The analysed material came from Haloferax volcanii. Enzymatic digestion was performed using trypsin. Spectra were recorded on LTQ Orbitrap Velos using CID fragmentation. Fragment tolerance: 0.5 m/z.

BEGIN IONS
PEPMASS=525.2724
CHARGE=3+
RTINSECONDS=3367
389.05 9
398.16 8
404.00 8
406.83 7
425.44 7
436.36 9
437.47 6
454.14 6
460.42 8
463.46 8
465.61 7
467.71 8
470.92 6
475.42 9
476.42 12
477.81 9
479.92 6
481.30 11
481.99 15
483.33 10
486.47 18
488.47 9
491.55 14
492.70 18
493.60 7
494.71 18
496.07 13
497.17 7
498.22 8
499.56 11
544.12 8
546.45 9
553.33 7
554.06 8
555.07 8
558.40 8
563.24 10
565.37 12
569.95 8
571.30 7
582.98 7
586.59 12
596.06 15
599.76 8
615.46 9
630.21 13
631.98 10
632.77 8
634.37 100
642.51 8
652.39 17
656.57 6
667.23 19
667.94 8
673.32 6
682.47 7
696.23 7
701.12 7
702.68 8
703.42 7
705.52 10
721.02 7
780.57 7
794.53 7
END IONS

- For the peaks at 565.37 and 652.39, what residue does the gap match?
  The match is serine (S): gap 87.02, residue mass 87.03.

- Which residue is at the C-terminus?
  R, that is, arginine.

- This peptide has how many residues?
  Peptide length = 15 residues.

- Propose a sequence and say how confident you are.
  MITHALLAASDSTSR
Chance of being right: 0.95

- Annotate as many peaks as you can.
  634.37	y(6)-H2O
652.39	y(6)
565.37	y(5)
483.33	b(4)
546.45	y(11)²⁺
794.53	y(8)
780.57	b(7)

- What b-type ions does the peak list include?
  b4 and b7.

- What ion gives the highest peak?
  For m/z 634.37, the assignment is y(6)-H2O: the last 6 residues (SDSTSR), charge 1+ after loss of water.